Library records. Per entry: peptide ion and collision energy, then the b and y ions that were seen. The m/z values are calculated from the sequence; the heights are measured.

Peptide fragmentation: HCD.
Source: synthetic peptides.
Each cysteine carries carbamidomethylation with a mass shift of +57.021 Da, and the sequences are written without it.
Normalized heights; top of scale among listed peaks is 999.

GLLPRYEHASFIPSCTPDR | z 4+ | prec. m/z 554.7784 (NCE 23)
-----
(171.113,26) [b2]
(175.119,74) [y1]
(194.103,82) [y3^2]
(244.627,20) [y4^2]
(290.146,15) [y2]
(324.642,57) [y5^2]
(387.199,454) [y3]
(416.685,293) [y7^2]
(483.761,130) [b8^2]
(488.246,286) [y4]
(519.280,81) [b9^2]
(523.612,50) [b14^3]
(562.796,81) [b10^2]
(636.330,469) [b11^2]
(648.277,166) [y5]
(692.872,999) [b12^2]
(735.309,109) [y6]
(784.915,92) [b14^2]
(832.362,71) [y7]
(864.930,56) [b15^2]
-----

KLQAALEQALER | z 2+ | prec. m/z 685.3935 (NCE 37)
-----
(175.119,528) [y1]
(242.186,186) [b2]
(304.162,78) [y2]
(370.245,133) [b3]
(377.727,8) [b7^2]
(417.246,101) [y3]
(429.738,8) [y7^2]
(441.282,99) [b4]
(477.274,17) [b9^2]
(488.283,184) [y4]
(512.319,73) [b5]
(598.338,55) [b11^2]
(616.341,453) [y5]
(625.403,36) [b6]
(745.384,456) [y6]
(858.468,534) [y7]
(882.504,20) [b8]
(929.505,746) [y8]
(953.541,18) [b9]
(1000.542,999) [y9]
(1066.625,7) [b10]
(1128.601,810) [y10]
(1195.668,6) [b11]
(1241.685,477) [y11]
-----

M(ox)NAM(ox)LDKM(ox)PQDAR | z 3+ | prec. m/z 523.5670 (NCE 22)
-----
(175.119,18) [y1]
(246.156,713) [y2]
(262.086,460) [b2]
(293.651,425) [y5^2]
(333.123,274) [b3]
(361.183,103) [y3]
(367.169,153) [y6^2]
(418.686,33) [b7^2]
(431.216,223) [y7^2]
(480.158,128) [b4]
(488.729,410) [y8^2]
(489.242,199) [y4]
(492.203,297) [b8^2]
(540.730,16) [b9^2]
(545.271,510) [y9^2]
(586.294,925) [y5]
(593.242,75) [b5]
(604.759,42) [b10^2]
(618.789,905) [y10^2]
(654.308,999) [y11^2]
(662.273,499) [b11^2]
(708.269,100) [b6]
(711.329,336) [y12^2]
(733.330,63) [y6]
(836.364,245) [b7]
(983.399,109) [b8]
-----

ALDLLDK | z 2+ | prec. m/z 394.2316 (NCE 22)
-----
(147.113,22) [y1]
(185.128,231) [b2]
(262.140,70) [y2]
(300.155,57) [b3]
(302.171,1) [y5^2]
(358.713,45) [y6^2]
(375.224,69) [y3]
(413.239,10) [b4]
(488.308,96) [y4]
(526.324,3) [b5]
(603.335,999) [y5]
(641.350,1) [b6]
(716.419,112) [y6]
-----

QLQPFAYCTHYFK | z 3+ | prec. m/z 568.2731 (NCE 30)
-----
(147.113,581) [y1]
(242.150,589) [b2]
(294.181,510) [y2]
(348.179,80) [y5^2]
(370.208,301) [b3]
(428.195,172) [y6^2]
(457.245,442) [y3]
(509.726,378) [y7^2]
(545.245,287) [y8^2]
(594.303,315) [y4]
(618.779,364) [y9^2]
(667.305,999) [y10^2]
(685.367,54) [b6]
(695.351,538) [y5]
(855.382,899) [y6]
(1018.445,799) [y7]
(1089.482,870) [y8]
-----